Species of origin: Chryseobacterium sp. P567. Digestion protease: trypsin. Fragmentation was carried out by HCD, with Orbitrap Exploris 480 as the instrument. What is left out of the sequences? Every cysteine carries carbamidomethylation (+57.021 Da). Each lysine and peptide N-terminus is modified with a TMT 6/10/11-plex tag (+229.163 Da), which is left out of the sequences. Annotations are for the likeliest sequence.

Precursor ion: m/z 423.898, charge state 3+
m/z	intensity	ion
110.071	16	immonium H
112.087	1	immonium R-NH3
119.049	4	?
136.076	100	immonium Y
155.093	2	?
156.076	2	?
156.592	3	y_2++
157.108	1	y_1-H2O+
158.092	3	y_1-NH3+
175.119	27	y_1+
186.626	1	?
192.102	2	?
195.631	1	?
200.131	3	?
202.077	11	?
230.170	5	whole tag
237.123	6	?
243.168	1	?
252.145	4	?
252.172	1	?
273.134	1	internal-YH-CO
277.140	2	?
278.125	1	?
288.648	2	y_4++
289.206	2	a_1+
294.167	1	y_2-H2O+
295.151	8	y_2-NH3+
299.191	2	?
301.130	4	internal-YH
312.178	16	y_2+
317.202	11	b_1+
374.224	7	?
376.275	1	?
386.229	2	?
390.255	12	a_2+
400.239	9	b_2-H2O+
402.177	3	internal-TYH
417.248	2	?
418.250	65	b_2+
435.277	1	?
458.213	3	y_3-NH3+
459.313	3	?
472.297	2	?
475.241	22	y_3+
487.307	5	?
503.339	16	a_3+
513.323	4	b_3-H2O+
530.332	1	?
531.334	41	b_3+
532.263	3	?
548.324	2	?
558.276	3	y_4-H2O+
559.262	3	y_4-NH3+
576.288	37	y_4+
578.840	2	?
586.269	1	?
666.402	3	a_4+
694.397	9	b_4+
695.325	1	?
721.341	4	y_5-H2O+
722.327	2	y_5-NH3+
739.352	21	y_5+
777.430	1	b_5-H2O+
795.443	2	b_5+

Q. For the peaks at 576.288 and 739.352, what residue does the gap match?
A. A residue mass of 163.063, that of tyrosine (Y), matches the observed gap of 163.064.

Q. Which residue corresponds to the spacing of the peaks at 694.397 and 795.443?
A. gap=101.046; residue=threonine (T); residue mass=101.048

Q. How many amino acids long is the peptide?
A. It contains 8 residues.

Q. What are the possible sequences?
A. STIYTYHR, 99%

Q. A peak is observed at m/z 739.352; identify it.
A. Ion y_5+ is the peak at m/z 739.352: the last 5 residues (YTYHR), charge 1+.

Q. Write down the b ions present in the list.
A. b1, b2, b3, b4 and b5.

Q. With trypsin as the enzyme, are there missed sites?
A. Zero.

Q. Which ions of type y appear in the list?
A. y1, y2, y3, y4 and y5.